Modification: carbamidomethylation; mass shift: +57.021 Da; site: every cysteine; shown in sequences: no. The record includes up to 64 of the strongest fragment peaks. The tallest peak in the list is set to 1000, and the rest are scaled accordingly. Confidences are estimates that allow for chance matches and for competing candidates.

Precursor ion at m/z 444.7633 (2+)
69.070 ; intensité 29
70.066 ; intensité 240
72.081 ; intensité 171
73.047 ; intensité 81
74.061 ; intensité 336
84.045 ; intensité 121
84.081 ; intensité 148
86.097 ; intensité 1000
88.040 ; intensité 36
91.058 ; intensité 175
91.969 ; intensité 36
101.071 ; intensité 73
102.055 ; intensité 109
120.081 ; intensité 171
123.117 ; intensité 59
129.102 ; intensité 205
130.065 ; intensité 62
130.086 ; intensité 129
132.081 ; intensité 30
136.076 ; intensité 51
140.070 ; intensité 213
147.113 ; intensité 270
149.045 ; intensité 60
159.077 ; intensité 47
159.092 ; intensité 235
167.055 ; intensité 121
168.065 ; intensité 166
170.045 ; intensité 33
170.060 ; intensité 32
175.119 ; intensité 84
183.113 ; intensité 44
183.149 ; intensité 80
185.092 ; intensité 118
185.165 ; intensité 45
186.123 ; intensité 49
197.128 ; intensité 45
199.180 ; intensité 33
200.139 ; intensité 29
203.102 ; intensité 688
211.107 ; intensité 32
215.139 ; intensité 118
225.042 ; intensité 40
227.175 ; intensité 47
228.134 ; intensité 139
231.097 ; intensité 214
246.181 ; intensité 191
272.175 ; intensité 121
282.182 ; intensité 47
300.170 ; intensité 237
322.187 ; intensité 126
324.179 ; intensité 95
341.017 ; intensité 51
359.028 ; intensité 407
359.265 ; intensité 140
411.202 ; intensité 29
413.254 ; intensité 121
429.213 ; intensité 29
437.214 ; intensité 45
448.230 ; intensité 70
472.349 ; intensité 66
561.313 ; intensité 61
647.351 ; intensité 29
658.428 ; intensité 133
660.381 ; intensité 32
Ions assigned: 72.081 is Imm-V, 74.061 is a1, 84.045 is Imm-E-18, 84.081 is Imm-K-17, 86.097 is Imm-L/I, 102.055 is Imm-E, 129.102 is y1-18, 130.086 is y1-17, 147.113 is y1, 159.092 is Imm-W, 199.180 is internal-LL-28, 203.102 is a2, 227.175 is internal-LL, 231.097 is b2, 246.181 is y2, 272.175 is internal-WL-28, 300.170 is internal-WL, 359.265 is y3, 411.202 is internal-EWL-18, 413.254 is internal-WLL, 429.213 is internal-EWL, 472.349 is y4, 658.428 is y5
Best match: TEWLLVK - secure
Chemical formula: C43H69N9O11 | Bonds covered: 5 of 6 | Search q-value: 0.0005 | Neutral mass: 887.512 Da | Order taken from the database: T1-E2

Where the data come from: Digested with trypsin. Mass spectrometer: Q Exactive. Fragmentation method: HCD.